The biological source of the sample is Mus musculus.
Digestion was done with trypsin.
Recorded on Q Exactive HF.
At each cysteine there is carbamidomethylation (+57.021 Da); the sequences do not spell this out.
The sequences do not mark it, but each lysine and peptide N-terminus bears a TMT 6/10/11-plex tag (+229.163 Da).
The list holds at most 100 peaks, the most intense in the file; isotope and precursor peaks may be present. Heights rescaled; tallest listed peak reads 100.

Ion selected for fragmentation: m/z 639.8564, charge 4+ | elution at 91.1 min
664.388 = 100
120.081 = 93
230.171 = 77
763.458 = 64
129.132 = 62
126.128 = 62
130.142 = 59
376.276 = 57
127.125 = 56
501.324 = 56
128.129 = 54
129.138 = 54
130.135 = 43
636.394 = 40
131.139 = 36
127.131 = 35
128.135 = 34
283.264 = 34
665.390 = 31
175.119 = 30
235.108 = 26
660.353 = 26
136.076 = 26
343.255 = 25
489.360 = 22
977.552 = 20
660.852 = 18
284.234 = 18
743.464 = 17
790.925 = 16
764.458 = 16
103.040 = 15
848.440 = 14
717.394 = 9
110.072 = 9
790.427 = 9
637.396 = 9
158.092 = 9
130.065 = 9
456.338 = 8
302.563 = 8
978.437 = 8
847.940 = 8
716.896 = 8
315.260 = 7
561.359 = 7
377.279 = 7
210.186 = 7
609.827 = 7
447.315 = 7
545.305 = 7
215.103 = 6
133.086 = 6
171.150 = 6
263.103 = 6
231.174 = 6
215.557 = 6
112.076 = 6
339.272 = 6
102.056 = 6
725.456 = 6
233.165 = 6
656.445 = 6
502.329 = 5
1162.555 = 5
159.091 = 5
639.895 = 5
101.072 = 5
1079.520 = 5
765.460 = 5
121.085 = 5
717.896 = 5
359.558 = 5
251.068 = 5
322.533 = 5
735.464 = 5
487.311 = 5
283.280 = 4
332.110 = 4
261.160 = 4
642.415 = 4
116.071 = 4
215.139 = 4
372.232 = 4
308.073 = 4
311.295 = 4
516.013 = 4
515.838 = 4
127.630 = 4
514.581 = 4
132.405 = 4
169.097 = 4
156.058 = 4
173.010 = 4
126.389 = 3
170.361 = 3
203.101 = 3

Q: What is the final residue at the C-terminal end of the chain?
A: That is arginine (R).

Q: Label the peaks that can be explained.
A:
mz,ion
175.119,y(1)+
545.305,y(6)++
609.827,y(7)++
660.353,y(8)++
716.896,y(9)++
790.427,y(10)++
847.940,y(11)++
343.255,b(1)+
501.324,b(3)+
664.388,b(4)+
763.458,b(5)+
977.552,b(7)+
158.092,y(1)-NH3+
315.260,a(1)+
636.394,a(4)+
735.464,a(5)+
215.103,internal VD
215.139,internal LT
233.165,internal FL-CO
235.108,internal DF-CO
261.160,internal FL
263.103,internal DF
101.072,immonium Q
102.056,immonium E
120.081,immonium F
136.076,immonium Y
159.091,immonium W
230.171,cleaved tag
126.128,tag reporter
127.125,tag reporter
127.131,tag reporter
128.129,tag reporter
128.135,tag reporter
129.132,tag reporter
129.138,tag reporter
130.135,tag reporter
130.142,tag reporter
131.139,tag reporter
121.085,immonium F M+1
231.174,cleaved tag M+1
502.329,b(3)+ M+1
637.396,a(4)+ M+1
660.852,y(8)++ M+1
665.390,b(4)+ M+1
717.394,y(9)++ M+1
717.896,y(9)++ M+2
764.458,b(5)+ M+1
765.460,b(5)+ M+2
790.925,y(10)++ M+1
848.440,y(11)++ M+1

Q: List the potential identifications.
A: ITGYVVDFLTEENKWQR
P(correct): 0.99

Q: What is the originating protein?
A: Titin (Ttn, A2ASS6), residues 21704 to 21720.